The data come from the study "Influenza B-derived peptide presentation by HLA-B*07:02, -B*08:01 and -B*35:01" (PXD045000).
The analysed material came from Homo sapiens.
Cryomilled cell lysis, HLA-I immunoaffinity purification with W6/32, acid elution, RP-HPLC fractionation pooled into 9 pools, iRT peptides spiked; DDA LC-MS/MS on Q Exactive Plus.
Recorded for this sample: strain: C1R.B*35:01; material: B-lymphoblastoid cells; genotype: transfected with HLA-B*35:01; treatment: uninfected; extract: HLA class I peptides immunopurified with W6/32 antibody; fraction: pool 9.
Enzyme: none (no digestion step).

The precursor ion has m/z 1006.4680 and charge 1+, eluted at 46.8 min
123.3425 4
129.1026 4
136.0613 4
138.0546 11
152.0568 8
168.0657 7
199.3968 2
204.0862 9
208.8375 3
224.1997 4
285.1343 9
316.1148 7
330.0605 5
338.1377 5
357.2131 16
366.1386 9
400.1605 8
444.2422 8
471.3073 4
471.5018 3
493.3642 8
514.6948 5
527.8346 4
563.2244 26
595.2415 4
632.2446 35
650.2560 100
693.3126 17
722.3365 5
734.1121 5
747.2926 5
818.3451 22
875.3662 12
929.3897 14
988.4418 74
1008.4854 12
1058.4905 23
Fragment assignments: 357.2131: y4; 444.2422: y5 +S; 722.3365: y7 +DY; 285.1343: b2 +HF; 400.1605: b3 +D; 563.2244: b4 +Y; 650.2560: b5 +S; 818.3451: b7 +PA; 875.3662: b8 +G; 632.2446: b5-H2O; 988.4418: precursor-H2O
Proposed peptides:
1) HFDYSPAGL (almost certain)
Chemical formula: C47H63N11O14
Explained intensity: 63%
From protein: Headcase protein homolog (HECA, Q9UBI9)
Organism: Homo sapiens